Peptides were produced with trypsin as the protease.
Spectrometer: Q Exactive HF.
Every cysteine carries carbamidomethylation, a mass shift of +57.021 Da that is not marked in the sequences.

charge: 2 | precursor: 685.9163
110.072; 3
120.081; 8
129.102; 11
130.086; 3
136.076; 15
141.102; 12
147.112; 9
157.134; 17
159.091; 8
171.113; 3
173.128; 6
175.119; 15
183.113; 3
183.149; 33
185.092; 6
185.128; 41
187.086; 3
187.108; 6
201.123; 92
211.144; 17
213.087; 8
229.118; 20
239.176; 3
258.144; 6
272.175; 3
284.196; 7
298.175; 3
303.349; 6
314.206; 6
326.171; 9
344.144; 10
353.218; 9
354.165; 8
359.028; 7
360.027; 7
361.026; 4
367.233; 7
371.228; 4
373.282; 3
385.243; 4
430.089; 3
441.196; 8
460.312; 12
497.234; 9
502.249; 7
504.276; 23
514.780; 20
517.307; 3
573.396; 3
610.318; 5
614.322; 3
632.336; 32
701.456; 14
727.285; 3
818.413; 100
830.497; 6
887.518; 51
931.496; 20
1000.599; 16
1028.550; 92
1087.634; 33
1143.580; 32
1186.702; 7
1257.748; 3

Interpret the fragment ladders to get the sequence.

The precursor at m/z 685.9163 with charge 2+ has a neutral mass of 1369.818 Da.

y series, C-terminal residue first, counted from water plus a proton (19.018):
y1 147.112: +128.094 = K
y3 373.282: +226.170 = tentatively L/I + L/I
y4 460.312: +87.030 = S
y5 573.396: +113.084 = L/I
y? 701.456: +128.060 = a gap that fits Q, or A + G (order open)
y? 830.497: +129.041 = E
y? 887.518: +57.021 = G
y? 1000.599: +113.081 = L/I
y? 1087.634: +87.035 = S
y? 1186.702: +99.068 = V
y? 1257.748: +71.046 = A
Step from the final y ion to the whole peptide (MH+): 113.08 = L/I

b ladder (N-terminus first), start = proton (1.007):
b2 185.128: +184.121 = a gap that fits A + L/I (order open)
b3 284.196: +99.068 = V
b4 371.228: +87.032 = S

From these steps alone: LAVSLGE[gap 128.060]LS[gap 226.170]K. L is written for L/I.

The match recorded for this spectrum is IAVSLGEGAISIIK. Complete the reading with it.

The gap of 128.060 is GA, calculated 128.059.
The gap of 226.170 is II, calculated 226.168.
The peptide's calculated mass is 1369.818 Da.

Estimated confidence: secure
Peaks accounted for: y1 = 147.112, y3 = 373.282, y4 = 460.312, y5 = 573.396, y7 = 701.456, y8 = 830.497, y9 = 887.518, y10 = 1000.599, y11 = 1087.634, y12 = 1186.702, y13 = 1257.748, b2 = 185.128, b3 = 284.196, b4 = 371.228, y1-H2O = 129.102, y1-NH3 = 130.086, b4-H2O = 353.218, a2 = 157.134, internal AVS = 258.144, internal ISI = 314.206, internal AISI = 385.243